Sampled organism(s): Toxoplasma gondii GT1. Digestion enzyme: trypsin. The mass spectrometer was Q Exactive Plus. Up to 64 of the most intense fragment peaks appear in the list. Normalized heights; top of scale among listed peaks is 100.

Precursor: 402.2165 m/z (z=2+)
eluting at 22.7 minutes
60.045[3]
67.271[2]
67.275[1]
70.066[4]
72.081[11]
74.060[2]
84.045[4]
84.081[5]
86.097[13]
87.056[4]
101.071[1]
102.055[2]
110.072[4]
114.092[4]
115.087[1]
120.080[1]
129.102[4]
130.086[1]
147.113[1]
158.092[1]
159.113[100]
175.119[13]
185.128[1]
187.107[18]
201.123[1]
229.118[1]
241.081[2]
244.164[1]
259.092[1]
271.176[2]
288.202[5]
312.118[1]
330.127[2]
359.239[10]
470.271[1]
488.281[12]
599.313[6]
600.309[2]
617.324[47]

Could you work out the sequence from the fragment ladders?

Precursor record: m/z 402.2165 | charge 2+ | neutral mass 802.418 Da.

From the C-terminus, the y series, with water plus one proton (19.018) as its origin:
y1 175.119: +156.101 = R
y2 288.202: +113.083 = L/I
y3 359.239: +71.037 = A
y4 488.281: +129.042 = E
y5 617.324: +129.043 = E
The gap from the last y ion to the whole peptide (MH+) is 186.10, which corresponds to a gap that may be S + V (this step gives no order)

Together the steps give [186.10 Da]EEALR, with each open stretch written as its mass. Mass does not tell L from I, so L stands for either.

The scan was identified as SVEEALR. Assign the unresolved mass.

The gap of 186.10 is SV, calculated 186.100.
Peptide mass: 802.418 Da (calculated).

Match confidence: 99%
Annotated peaks: 60.045 = a1, 72.081 = imm V, 84.045 = imm E-H2O, 86.097 = imm L/I, 102.055 = imm E, 158.092 = y1-NH3, 159.113 = a2, 175.119 = y1, 185.128 = internal AL, 187.107 = b2, 201.123 = internal VE-CO, 229.118 = internal VE, 241.081 = internal EE-H2O, 259.092 = internal EE, 271.176 = y2-NH3, 288.202 = y2, 312.118 = internal EEA-H2O, 330.127 = internal EEA, 359.239 = y3, 470.271 = y4-H2O, 488.281 = y4, 599.313 = y5-H2O, 617.324 = y5